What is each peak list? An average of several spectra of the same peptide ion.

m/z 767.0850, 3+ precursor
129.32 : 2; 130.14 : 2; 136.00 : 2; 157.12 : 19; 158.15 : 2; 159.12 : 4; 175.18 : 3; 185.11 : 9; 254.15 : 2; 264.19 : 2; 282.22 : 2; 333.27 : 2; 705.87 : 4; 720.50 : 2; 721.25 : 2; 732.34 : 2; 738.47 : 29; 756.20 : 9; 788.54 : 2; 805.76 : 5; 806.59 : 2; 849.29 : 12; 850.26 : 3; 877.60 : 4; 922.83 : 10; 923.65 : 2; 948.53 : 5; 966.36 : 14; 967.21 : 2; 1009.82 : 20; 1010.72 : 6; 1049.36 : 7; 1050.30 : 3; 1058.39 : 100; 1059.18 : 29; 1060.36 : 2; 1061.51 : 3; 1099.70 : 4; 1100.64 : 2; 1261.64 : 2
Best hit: SPPSSFSVAALRPTLPSSAASLR [good]
Explained intensity: 75%; Bond coverage: 11 of 22; Stretches of unproven order: A9-R12, P13-L15, P16-L22
What each peak is: 1058.39 y21^2+ | 738.47 y22^3+ | 1009.82 y20^2+ | 157.12 a2 | 966.36 y19^2+ | 849.29 y17^2+ | 922.83 y18^2+ | 756.20 y15^2+ | 185.11 b2 | 1049.36 y21-H2O^2+ | 805.76 y16^2+ | 1099.70 y11 | 705.87 y21^3+ | 175.18 y1 | 788.54 y8 | 282.22 b3 | 1100.64 y11 13C

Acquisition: Sample organism: Zea mays. Fragmentation: HCD. Low-resolution MS/MS; allow 0.5 m/z on fragment masses.